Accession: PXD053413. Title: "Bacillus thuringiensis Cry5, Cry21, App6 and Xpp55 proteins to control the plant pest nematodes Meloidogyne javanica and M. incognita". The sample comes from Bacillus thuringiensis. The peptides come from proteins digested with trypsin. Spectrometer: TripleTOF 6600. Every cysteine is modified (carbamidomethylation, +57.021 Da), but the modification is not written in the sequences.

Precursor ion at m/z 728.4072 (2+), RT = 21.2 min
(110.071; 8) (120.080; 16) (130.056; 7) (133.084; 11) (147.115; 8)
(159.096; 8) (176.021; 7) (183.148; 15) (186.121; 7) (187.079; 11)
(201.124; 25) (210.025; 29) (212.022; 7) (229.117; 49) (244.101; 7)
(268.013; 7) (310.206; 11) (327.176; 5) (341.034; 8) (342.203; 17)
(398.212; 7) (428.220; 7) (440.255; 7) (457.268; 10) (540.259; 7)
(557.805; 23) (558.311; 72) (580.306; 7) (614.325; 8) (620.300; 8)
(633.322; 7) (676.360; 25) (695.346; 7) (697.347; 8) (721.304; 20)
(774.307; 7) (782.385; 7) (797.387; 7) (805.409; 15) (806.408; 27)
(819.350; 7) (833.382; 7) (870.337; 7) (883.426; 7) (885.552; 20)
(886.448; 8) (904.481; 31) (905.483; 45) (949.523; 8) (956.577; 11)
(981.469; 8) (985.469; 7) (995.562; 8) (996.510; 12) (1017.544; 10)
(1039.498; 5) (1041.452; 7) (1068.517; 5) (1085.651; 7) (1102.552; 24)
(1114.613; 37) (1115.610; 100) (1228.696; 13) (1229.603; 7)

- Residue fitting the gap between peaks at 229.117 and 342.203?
  Difference 113.086, in line with leucine or isoleucine (L/I) (residue mass 113.084).

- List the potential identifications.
  DILPIVEGSNVATK (confident)

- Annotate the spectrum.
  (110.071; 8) [n/a] (120.080; 16) [n/a] (130.056; 7) [n/a] (133.084; 11) [n/a] (147.115; 8) [y1]
(159.096; 8) [n/a] (176.021; 7) [n/a] (183.148; 15) [n/a] (186.121; 7) [n/a] (187.079; 11) [n/a]
(201.124; 25) [a2] (210.025; 29) [n/a] (212.022; 7) [n/a] (229.117; 49) [b2] (244.101; 7) [n/a]
(268.013; 7) [n/a] (310.206; 11) [n/a] (327.176; 5) [n/a] (341.034; 8) [n/a] (342.203; 17) [b3]
(398.212; 7) [n/a] (428.220; 7) [n/a] (440.255; 7) [n/a] (457.268; 10) [n/a] (540.259; 7) [n/a]
(557.805; 23) [y11^2] (558.311; 72) [n/a] (580.306; 7) [n/a] (614.325; 8) [n/a] (620.300; 8) [n/a]
(633.322; 7) [n/a] (676.360; 25) [y7] (695.346; 7) [n/a] (697.347; 8) [n/a] (721.304; 20) [n/a]
(774.307; 7) [n/a] (782.385; 7) [n/a] (797.387; 7) [n/a] (805.409; 15) [y8] (806.408; 27) [n/a]
(819.350; 7) [n/a] (833.382; 7) [n/a] (870.337; 7) [n/a] (883.426; 7) [n/a] (885.552; 20) [n/a]
(886.448; 8) [y9-H2O] (904.481; 31) [y9] (905.483; 45) [n/a] (949.523; 8) [n/a] (956.577; 11) [n/a]
(981.469; 8) [n/a] (985.469; 7) [n/a] (995.562; 8) [n/a] (996.510; 12) [n/a] (1017.544; 10) [y10]
(1039.498; 5) [n/a] (1041.452; 7) [n/a] (1068.517; 5) [n/a] (1085.651; 7) [n/a] (1102.552; 24) [n/a]
(1114.613; 37) [y11] (1115.610; 100) [n/a] (1228.696; 13) [n/a] (1229.603; 7) [n/a]

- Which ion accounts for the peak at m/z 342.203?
  m/z 342.203 is identified as b3, representing the first 3 residues (DIL), charge 1+.

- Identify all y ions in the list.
  y1, y7, y8, y9, y10 and y11.